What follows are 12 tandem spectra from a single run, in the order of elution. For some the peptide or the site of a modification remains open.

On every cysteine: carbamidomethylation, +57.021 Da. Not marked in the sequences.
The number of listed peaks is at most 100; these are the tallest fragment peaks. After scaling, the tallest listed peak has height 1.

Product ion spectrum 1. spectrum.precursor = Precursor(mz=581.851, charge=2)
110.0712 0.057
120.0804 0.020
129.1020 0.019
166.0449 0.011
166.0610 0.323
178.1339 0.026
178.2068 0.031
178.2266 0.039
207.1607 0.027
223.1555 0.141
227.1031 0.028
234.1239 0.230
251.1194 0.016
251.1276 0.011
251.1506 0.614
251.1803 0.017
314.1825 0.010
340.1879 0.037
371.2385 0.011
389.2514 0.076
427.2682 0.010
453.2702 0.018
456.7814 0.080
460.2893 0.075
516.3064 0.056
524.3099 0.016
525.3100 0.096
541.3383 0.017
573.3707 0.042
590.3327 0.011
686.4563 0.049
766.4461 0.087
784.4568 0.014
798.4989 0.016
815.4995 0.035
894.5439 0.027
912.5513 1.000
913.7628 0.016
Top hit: IHPELLAK[GG]K (confidence 0.98)
Modifications: a diglycine remnant of ubiquitin on K8
Calculated monoisotopic mass: 1161.6870 Da
Matched peaks: 912.5513 is y7, 251.1506 is b2, 223.1555 is a2, 525.3100 is y8^2, 766.4461 is internal PELLAK[GG], 456.7814 is y7^2, 389.2514 is y2, 460.2893 is y3, 110.0712 is imm H, 516.3064 is y8-H2O^2, 686.4563 is y5, 573.3707 is y4, 340.1879 is internal PEL, 815.4995 is y6, 227.1031 is internal PE, 894.5439 is y7-H2O, 129.1020 is y1-H2O, 453.2702 is internal PELL, 524.3099 is internal PELLA, 590.3327 is b5, 371.2385 is y2-H2O, 314.1825 is internal AK[GG], 427.2682 is internal LAK[GG]

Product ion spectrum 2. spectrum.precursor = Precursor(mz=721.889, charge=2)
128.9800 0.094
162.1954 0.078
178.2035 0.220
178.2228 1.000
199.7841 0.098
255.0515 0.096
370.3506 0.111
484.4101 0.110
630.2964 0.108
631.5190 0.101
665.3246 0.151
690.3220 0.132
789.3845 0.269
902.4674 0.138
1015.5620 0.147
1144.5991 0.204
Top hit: GK[GG]QLIVANAGDSR (confidence 0.90)
Modifications: a diglycine remnant of ubiquitin on K2
Calculated monoisotopic mass: 1441.7637 Da
Matched peaks: 789.3845 is y8, 1015.5620 is y10, 902.4674 is y9, 690.3220 is y7

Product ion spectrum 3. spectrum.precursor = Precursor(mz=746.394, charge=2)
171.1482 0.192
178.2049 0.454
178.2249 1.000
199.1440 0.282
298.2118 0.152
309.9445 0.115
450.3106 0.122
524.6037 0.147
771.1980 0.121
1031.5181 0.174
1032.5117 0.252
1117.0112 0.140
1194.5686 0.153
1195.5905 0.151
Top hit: VVVYGGEGDNLK[GG]K (confidence 0.85); else none of these (confidence 0.15)
Modifications: a diglycine remnant of ubiquitin on K12
Calculated monoisotopic mass: 1490.7729 Da
Matched peaks: 199.1440 is b2, 171.1482 is a2, 1031.5181 is y9, 1194.5686 is y10, 298.2118 is b3

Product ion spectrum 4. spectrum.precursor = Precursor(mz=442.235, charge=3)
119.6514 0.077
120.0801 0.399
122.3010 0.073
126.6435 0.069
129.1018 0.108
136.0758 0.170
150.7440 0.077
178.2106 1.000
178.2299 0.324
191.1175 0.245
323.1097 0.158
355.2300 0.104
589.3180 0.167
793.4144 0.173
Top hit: AFAK[GG]GFLAEEK (confidence 0.60); else none of these (confidence 0.40)
Matched peaks: 120.0801 is imm F, 191.1175 is a2, 793.4144 is y7, 589.3180 is b5, 129.1018 is y1-H2O

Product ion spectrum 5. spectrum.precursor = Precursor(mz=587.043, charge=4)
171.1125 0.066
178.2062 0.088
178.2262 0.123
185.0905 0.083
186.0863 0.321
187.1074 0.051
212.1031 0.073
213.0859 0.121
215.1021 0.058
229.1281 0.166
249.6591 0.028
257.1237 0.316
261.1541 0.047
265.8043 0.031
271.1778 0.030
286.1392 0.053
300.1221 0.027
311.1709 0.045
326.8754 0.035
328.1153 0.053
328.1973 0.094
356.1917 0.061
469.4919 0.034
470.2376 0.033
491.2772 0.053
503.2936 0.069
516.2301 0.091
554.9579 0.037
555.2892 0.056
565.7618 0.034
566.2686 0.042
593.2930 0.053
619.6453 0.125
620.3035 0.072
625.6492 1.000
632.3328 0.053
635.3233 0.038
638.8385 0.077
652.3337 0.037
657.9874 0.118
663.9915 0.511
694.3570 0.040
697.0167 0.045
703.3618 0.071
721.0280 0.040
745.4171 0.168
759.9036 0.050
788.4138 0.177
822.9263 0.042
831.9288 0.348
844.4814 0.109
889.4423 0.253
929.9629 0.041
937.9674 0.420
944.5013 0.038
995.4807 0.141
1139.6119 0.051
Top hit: GGAAVDPDSGLEHSAHVLEK[GG]GGK (confidence 0.98)
Modifications: a diglycine remnant of ubiquitin on K20
Calculated monoisotopic mass: 2344.1408 Da
Matched peaks: 625.6492 is y17^3, 663.9915 is y18^3, 937.9674 is y17^2, 831.9288 is y15^2, 186.0863 is b3, 257.1237 is b4, 889.4423 is y16^2, 788.4138 is y14^2, 745.4171 is y6, 229.1281 is a4, 995.4807 is y18^2, 213.0859 is internal DP, 844.4814 is y7, 328.1973 is a5, 185.0905 is internal DP-CO, 638.8385 is y11^2, 703.3618 is y12^2, 503.2936 is y4, 171.1125 is internal AV, 356.1917 is b5, 215.1021 is internal VD, 555.2892 is y15^3 M+1, 491.2772 is y8^2, 328.1153 is internal DPD, 593.2930 is y16^3, 286.1392 is internal AVD, 632.3328 is y5, 1139.6119 is y10, 187.1074 is y2-NH3, 759.9036 is y13^2, 261.1541 is y3, 697.0167 is y19^3, 822.9263 is y15-H2O^2, 694.3570 is y12-H2O^2, 554.9579 is y15^3

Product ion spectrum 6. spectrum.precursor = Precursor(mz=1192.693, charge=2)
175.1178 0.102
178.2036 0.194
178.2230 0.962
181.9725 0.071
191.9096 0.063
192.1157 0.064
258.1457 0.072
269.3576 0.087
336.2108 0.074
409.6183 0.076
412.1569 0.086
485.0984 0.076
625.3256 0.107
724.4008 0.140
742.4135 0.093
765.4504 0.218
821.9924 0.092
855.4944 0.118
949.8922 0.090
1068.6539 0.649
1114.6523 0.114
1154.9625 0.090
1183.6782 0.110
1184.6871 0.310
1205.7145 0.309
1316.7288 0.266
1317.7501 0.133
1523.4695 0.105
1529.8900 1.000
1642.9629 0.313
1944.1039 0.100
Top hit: GVTIASGGVLPNIHPELLAK[GG]KR (confidence 0.50); else GVTIASGGVLPNIHPELLAKK[GG]R (confidence 0.40)
Matched peaks, assuming the first: 1529.8900 is y12, 1068.6539 is y8, 1642.9629 is y13, 1205.7145 is y9, 1316.7288 is b14, 765.4504 is y12^2, 724.4008 is b9-H2O, 855.4944 is b10, 1114.6523 is y20^2, 1183.6782 is parent-H2O^2, 625.3256 is b8-H2O, 175.1178 is y1, 742.4135 is b9, 821.9924 is y13^2, 258.1457 is b3

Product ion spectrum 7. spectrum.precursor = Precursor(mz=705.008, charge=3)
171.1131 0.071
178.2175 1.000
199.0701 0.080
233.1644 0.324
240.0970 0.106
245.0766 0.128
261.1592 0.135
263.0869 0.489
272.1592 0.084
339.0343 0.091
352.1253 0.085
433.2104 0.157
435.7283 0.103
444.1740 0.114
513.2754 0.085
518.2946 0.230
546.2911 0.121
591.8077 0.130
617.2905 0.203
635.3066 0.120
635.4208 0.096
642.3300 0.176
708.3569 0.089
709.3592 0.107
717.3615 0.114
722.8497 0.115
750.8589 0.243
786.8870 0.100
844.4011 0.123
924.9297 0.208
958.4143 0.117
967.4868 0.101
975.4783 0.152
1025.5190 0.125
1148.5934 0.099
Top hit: FLDGIYVSEK[GG]GTVQQADE (confidence 0.90)
Modifications: a diglycine remnant of ubiquitin on K10
Calculated monoisotopic mass: 2112.0011 Da
Matched peaks: 263.0869 is y2, 233.1644 is a2, 518.2946 is a5, 433.2104 is b4, 261.1592 is b2, 245.0766 is y2-H2O, 546.2911 is b5, 444.1740 is y4-H2O, 709.3592 is b6

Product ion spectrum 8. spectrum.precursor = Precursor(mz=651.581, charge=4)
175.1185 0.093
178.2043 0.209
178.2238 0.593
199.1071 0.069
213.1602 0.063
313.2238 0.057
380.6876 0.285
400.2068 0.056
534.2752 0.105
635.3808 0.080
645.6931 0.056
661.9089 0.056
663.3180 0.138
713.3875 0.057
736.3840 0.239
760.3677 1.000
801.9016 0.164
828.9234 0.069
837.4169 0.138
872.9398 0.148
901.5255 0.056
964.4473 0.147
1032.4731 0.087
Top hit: GSK[GG]GDCTVLKPTLMAAVPEIMDR (confidence 0.65); else GSKGDCTVLK[GG]PTLMAAVPEIMDR (confidence 0.25)
Matched peaks, assuming the first: 760.3677 is y6, 380.6876 is y6^2, 736.3840 is b13^2, 801.9016 is b14^2, 872.9398 is b16^2, 663.3180 is y5, 837.4169 is b15^2, 534.2752 is y4, 175.1185 is y1, 1032.4731 is b9, 199.1071 is internal PT, 828.9234 is b15-NH3^2, 213.1602 is internal VL

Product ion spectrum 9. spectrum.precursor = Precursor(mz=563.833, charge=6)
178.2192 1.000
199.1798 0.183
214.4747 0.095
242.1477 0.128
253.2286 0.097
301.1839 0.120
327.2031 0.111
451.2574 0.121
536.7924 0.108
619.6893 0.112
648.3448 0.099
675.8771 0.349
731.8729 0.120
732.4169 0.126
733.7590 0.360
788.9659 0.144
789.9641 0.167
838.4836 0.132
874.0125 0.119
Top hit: LLGGVTIAQGGVLPNIQAVLLPKK[GG]TESHKPGK (confidence 0.20); else LLGGVTIAQGGVLPNIQAVLLPK[GG]KTESHKPGK (confidence 0.20); else LLGGVTIAQGGVLPNIQAVLLPKKTESHK[GG]PGK (confidence 0.15); else none of these (confidence 0.45)
Matched peaks, assuming the first: 733.7590 is y19^3, 675.8771 is y11^2, 199.1798 is a2, 788.9659 is y13^2, 838.4836 is y14^2, 242.1477 is internal IQ, 732.4169 is y12^2, 301.1839 is y3, 874.0125 is y15^2, 327.2031 is internal LGGV

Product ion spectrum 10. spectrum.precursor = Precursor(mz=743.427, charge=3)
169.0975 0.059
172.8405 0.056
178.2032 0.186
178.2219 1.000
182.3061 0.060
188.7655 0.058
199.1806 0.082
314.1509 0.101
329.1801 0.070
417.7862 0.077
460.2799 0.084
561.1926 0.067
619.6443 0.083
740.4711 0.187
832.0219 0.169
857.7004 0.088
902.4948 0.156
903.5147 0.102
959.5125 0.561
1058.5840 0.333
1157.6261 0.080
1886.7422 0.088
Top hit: LLK[GG]ASIPFSVVGSNQLIEAK (confidence 0.90)
Modifications: a diglycine remnant of ubiquitin on K3
Calculated monoisotopic mass: 2227.2576 Da
Matched peaks: 959.5125 is y9, 1058.5840 is y10, 740.4711 is b6, 902.4948 is y8, 460.2799 is y4, 199.1806 is a2, 329.1801 is y3-H2O

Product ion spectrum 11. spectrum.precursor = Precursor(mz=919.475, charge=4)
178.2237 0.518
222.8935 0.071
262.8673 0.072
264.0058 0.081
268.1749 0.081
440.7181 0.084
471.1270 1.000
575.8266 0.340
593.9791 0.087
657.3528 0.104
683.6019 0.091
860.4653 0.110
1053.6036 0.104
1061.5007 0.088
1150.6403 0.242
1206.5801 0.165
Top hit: RTIQFVDWCPTGFK[GG]VGINYQPPTVVPGGDLAK (confidence 0.60); else none of these (confidence 0.40)
Matched peaks: 575.8266 is y12^2, 1150.6403 is y12, 1206.5801 is b9, 860.4653 is b7, 657.3528 is y7, 1053.6036 is y11

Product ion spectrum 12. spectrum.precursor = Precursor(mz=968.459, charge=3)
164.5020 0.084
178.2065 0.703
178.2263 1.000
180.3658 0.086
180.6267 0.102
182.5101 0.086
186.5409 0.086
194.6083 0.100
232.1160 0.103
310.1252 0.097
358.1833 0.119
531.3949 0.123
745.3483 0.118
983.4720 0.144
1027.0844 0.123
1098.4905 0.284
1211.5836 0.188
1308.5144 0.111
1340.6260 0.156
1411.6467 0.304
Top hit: ACSLAK[GG]TAFDEAIAELDTLNEESYK (confidence 0.60); else none of these (confidence 0.40)
Matched peaks: 1098.4905 is y9, 1211.5836 is y10, 1340.6260 is y11, 983.4720 is y8

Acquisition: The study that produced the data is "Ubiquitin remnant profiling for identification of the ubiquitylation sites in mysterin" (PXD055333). Species sampled: Homo sapiens. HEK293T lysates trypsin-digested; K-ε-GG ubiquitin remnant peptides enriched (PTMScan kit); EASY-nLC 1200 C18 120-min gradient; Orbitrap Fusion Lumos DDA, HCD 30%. Experimental condition: strain: HEK293T; material: cells; extract: K-ε-GG ubiquitin remnant peptide enrichment. The peptides come from proteins digested with trypsin. Peptides were fragmented with HCD and the spectra were recorded on Orbitrap Fusion Lumos.